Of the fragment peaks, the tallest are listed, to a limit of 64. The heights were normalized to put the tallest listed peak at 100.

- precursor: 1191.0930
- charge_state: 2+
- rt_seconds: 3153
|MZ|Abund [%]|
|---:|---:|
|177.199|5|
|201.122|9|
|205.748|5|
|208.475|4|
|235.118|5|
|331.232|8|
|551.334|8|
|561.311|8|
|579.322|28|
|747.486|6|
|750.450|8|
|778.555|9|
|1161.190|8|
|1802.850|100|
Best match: TVLQHPEYVNQQYDTSFIAK
ID confidence: low
Alternative assignments: -
Fragment ions:
mz,ion
201.122,b2
235.118,internal HP
331.232,y3
551.334,a5
561.311,b5-H2O
579.322,b5
1802.850,y15

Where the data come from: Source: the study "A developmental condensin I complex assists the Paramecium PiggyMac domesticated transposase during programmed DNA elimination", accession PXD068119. Derived from Paramecium tetraurelia. The proteins had been digested by trypsin. The instrument in this experiment was timsTOF Pro 2.